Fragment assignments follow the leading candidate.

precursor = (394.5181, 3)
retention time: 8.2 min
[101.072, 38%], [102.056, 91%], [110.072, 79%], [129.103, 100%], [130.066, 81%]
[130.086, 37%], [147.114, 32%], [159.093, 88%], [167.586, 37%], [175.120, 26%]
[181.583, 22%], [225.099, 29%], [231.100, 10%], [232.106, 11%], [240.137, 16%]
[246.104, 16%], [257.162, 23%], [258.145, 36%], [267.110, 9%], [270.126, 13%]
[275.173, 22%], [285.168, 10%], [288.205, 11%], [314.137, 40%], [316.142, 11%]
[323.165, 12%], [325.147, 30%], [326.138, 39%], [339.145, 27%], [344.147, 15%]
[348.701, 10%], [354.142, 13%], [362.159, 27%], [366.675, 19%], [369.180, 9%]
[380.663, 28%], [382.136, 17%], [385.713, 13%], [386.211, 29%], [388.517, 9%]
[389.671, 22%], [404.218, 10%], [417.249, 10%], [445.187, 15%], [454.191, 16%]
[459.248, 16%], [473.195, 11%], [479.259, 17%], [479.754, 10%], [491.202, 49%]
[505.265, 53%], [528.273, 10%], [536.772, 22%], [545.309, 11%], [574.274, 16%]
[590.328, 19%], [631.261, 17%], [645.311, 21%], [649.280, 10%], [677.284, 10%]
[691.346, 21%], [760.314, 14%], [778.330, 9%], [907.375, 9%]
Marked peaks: y1 +K at 147.11, y2 +Q at 275.17, y3 +E at 404.22, y4 +T at 505.27, y5 +W at 691.35, b2 +HS at 225.10, b3 +H at 362.16, b3++ at 181.58, b4 +E at 491.20, b4++ at 246.10, b5 +W at 677.28, b5++ at 339.15, b6 +T at 778.33, b6++ at 389.67, b7 +E at 907.38, b7++ at 454.19, y1-H2O at 129.10, y1-NH3 at 130.09, y2-H2O at 257.16, y2-NH3 at 258.15, b3-H2O at 344.15, b4-H2O at 473.20, b6-H2O at 760.31, b6-H2O++ at 380.66, b7-H2O++ at 445.19, precursor-H2O+++ at 388.52, internal TE at 231.10, internal HE at 267.11, internal SHE at 354.14, imm. Q at 101.07, imm. E at 102.06, imm. H at 110.07, imm. W at 159.09
Best hit: HSHEWTEQK
Probability correct: 99%
Chemical formula: C51H72N16O17
Mass error: +5.4 ppm
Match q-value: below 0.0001
Protein: Acyl-CoA dehydrogenase (C3Y92_01775, A0A4P6HGH3)
Location: 50-58
Measured neutral mass: 1180.532 Da

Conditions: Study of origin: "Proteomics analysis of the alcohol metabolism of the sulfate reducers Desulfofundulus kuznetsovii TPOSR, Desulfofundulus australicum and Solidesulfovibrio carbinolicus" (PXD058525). Sample conditions: material: cells; genotype: wild type; treatment: electron donor: methanol; dose: 20 mM; medium: sulfate basal medium with cobalt and vitamin B12; time: mid-exponential phase. Peptides were produced with trypsin as the protease. Measured on Orbitrap Exploris 480 (HCD).